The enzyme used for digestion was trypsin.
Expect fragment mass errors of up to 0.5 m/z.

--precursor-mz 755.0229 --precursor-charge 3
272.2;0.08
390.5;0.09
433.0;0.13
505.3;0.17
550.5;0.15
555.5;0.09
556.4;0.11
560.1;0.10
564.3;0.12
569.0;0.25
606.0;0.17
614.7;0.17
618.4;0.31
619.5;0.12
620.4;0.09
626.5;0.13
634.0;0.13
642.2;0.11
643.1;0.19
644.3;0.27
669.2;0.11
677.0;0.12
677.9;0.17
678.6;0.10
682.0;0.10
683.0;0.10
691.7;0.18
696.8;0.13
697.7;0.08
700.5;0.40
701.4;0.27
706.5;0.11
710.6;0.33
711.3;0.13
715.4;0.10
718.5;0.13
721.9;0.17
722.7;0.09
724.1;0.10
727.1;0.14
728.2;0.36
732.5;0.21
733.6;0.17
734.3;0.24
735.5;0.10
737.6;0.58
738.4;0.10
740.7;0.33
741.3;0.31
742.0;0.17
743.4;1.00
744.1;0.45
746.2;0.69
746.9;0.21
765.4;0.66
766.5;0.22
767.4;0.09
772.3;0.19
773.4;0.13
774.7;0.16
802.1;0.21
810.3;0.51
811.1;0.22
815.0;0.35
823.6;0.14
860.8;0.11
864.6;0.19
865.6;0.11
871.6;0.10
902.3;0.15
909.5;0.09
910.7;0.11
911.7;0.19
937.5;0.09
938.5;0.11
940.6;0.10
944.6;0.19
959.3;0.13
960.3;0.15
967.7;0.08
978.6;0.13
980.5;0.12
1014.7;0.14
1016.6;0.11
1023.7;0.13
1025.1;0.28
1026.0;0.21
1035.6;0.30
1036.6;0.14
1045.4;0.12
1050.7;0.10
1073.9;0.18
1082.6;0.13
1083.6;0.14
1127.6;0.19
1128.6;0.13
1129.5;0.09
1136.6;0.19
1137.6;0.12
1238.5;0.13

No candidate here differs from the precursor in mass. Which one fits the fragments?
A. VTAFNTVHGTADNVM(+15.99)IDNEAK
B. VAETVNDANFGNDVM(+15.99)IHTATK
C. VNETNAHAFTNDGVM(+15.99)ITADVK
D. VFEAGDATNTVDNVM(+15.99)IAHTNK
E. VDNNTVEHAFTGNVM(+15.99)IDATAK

Candidate E, VDNNTVEHAFTGNVM(+15.99)IDATAK. For the b and y ions, the match counts are 14 for A, 4 for B, 6 for C, 4 for D and 30 for E.

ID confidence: fairly confident
Annotated peaks:
* 390.5 = y4+
* 505.3 = y5+
* 564.3 = b10++
* 569.0 = y11++
* 618.4 = y6+
* 619.5 = y6+ M+1
* 700.5 = b13++
* 746.2 = y14++
* 765.4 = y7+
* 766.5 = y7+ M+1
* 772.3 = b7+
* 773.4 = b7+ M+1
* 823.6 = b15++
* 860.8 = y16++
* 864.6 = y8+
* 865.6 = y8+ M+1
* 909.5 = b8+
* 937.5 = b17++
* 978.6 = y9+
* 980.5 = b9+
* 1023.7 = b19++
* 1025.1 = y19++
* 1035.6 = y10+
* 1036.6 = y10+ M+1
* 1082.6 = y20++
* 1127.6 = b10+
* 1128.6 = b10+ M+1
* 1136.6 = y11+
* 1137.6 = y11+ M+1